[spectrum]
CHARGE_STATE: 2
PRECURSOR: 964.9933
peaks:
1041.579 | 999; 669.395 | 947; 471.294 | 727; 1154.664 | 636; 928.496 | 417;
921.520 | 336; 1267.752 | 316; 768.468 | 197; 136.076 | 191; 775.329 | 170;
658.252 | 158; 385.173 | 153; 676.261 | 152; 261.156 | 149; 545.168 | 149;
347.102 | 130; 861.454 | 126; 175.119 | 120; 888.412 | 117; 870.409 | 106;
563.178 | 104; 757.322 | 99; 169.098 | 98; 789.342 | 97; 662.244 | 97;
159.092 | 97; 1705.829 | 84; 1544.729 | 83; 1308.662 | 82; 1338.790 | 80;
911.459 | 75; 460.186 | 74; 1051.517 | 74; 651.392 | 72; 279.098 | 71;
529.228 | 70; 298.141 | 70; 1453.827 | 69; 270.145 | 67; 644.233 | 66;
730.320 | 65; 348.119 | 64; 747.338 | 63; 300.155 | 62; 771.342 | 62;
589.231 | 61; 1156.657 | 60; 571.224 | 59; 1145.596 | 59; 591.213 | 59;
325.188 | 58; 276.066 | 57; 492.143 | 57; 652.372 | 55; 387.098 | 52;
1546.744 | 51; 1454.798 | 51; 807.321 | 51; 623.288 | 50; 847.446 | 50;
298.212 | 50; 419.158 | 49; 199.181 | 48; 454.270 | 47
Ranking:
1. VSEC(+57.02)DALILC(+57.02)VPTPLNK | 99%
Mods: carbamidomethylation on C4 and carbamidomethylation on C10
Elemental formula: C83H141N21O27S2
Calculated monoisotopic mass: 1927.9747 Da
Precursor mass error: -1.4 ppm
Intensity explained: 67%
Source protein: UDP-N-acetyl-D-glucosamine 6-dehydrogenase (wbpA, G3XD94)
Protein's organism: Pseudomonas aeruginosa
Measured neutral mass: 1927.972 Da
Order not shown by the fragments: V1-C4, P12-T13, P14-L15, N16-K17
Fragment ions: 261.156: y2 +NK, 471.294: y4 +PL, 669.395: y6 +PT, 768.468: y7 +V, 928.496: y8 +C(+57.02), 1041.579: y9 +L, 1154.664: y10 +I, 1267.752: y11 +L, 1338.790: y12 +A, 1453.827: y13 +D, 591.213: b5, 662.244: b6 +A, 775.329: b7 +L, 888.412: b8 +I, 454.270: y4-NH3, 651.392: y6-H2O, 652.372: y6-NH3, 911.459: y8-NH3, 169.098: b2-H2O, 298.141: b3-H2O, 644.233: b6-H2O, 757.322: b7-H2O, 870.409: b8-H2O, 747.338: a7, 276.066: int. C(+57.02)D, 298.212: int. ALI, 300.155: int. DAL, 325.188: int. PLN, 347.102: int. C(+57.02)DA, 460.186: int. C(+57.02)DAL, 492.143: int. SEC(+57.02)D

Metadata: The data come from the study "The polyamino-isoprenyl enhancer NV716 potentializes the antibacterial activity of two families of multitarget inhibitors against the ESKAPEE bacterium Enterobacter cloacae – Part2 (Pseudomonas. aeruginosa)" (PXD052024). Sample species: Pseudomonas aeruginosa BWHPSA046. Conditions of this sample: strain: PAO1; material: total cell lysate; extract: streptavidin enrichment of desthiobiotin-clicked proteins. Peptides were produced with trypsin as the protease. Data acquired on Q Exactive Plus. The software merged each recognised isotope cluster into one peak at charge 1.